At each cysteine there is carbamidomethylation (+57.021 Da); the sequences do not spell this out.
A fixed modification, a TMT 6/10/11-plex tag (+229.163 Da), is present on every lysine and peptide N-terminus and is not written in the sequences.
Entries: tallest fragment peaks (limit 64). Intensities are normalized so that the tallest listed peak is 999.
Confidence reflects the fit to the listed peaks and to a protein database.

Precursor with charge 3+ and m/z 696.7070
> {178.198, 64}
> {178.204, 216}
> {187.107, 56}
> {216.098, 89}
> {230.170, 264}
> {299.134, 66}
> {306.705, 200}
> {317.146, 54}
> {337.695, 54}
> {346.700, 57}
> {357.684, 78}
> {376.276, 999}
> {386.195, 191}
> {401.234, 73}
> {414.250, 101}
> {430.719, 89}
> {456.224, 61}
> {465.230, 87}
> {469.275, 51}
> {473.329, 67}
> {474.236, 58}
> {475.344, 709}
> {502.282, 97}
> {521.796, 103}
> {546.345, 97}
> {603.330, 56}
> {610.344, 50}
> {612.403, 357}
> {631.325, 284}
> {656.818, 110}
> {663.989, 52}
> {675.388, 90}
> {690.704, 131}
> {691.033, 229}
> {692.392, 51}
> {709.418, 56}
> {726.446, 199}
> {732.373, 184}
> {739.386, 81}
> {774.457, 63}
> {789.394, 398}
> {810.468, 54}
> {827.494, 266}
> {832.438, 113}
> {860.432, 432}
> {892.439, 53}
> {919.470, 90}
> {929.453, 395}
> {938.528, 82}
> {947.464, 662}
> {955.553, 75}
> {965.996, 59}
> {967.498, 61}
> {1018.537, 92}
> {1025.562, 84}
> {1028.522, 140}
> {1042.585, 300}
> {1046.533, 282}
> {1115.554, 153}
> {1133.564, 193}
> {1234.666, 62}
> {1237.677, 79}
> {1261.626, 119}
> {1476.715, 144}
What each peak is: 187.107 -> SV internal; 216.098 -> NT internal; 230.170 -> tag ion; 299.134 -> SQT-H2O internal; 306.705 -> y3^2; 317.146 -> SQT internal; 376.276 -> y1; 401.234 -> b2; 414.250 -> y5^2; 469.275 -> y6-H2O^2; 475.344 -> y2; 502.282 -> b3; 521.796 -> y7^2; 603.330 -> a4; 612.403 -> y3; 631.325 -> b4; 690.704 -> precursor-H2O^3; 691.033 -> precursor-NH3^3; 709.418 -> y4-NH3; 726.446 -> y4; 732.373 -> b5; 789.394 -> b6; 810.468 -> y5-NH3; 827.494 -> y5; 832.438 -> a7; 860.432 -> b7; 919.470 -> a8; 929.453 -> b8-H2O; 938.528 -> y6-NH3; 947.464 -> b8; 955.553 -> y6; 1018.537 -> a9; 1025.562 -> y7-NH3; 1028.522 -> b9-H2O; 1042.585 -> y7; 1046.533 -> b9; 1115.554 -> b10-H2O; 1133.564 -> b10; 1261.626 -> b11; 1476.715 -> b13
Best match: GNTETGASVSQTNHVK [99%]
Molecular formula: C81[13C]8H148N24[15N]2O31
Precursor error: -1.0 ppm
Share of listed intensity explained: 81%
Bonds covered: 14 of 15
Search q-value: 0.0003
From protein: Cyclin-dependent kinase 13 (Cdk13, Q69ZA1)
Location: 499-514
Observed mass: 2087.099 Da
Order taken from the database: G1-N2

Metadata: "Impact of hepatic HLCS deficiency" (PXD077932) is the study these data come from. Sample source (organism): Mus musculus. Recorded for this sample: run type: fraction series; material: liver; genotype: Hlcs floxed; time: 24 h fasted; tmt mix: eGFP-injected control and iCre-injected Hlcs liver knockout; fraction: 17. Protease: trypsin. MS instrument: Orbitrap Fusion Lumos | fragmentation: HCD.